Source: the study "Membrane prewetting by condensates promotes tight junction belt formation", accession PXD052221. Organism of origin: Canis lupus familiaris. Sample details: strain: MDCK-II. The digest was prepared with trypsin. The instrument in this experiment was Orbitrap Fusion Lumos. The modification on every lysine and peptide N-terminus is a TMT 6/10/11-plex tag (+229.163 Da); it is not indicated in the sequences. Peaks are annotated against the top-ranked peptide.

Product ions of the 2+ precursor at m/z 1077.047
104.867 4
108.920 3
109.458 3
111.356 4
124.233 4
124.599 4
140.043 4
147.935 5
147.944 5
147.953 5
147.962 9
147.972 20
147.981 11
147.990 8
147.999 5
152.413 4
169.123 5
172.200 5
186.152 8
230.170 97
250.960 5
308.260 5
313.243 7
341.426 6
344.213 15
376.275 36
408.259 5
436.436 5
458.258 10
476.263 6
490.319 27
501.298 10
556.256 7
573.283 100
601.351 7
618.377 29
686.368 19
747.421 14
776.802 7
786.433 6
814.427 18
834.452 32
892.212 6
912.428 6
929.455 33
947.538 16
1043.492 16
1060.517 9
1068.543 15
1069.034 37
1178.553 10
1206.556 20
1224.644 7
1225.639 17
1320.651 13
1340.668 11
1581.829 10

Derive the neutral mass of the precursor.
The value is 2152.079 Da, the product of (m/z − 1.00728) and 2.

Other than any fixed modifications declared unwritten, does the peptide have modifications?
No, nothing to report.

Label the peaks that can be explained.
376.275 [y1+ +K] | 490.319 [y2+ +N] | 618.377 [y3+ +Q] | 747.421 [y4+ +E] | 834.452 [y5+ +S] | 947.538 [y6+ +L] | 1224.644 [y8+ +NY] | 344.213 [b1+ +N] | 458.258 [b2+ +N] | 573.283 [b3+ +D] | 686.368 [b4+ +L] | 814.427 [b5+ +Q] | 929.455 [b6+ +D] | 1043.492 [b7+ +N] | 1206.556 [b8+ +Y] | 601.351 [y3-NH3+] | 556.256 [b3-NH3+] | 912.428 [b6-NH3+] | 786.433 [a5+] | 1068.543 [precursor-NH3++] | 230.170 [intact tag]

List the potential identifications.
NNDLQDNYLSEQNK
Reliability: very strong
Next best: none

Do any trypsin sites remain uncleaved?
Missed sites: 0.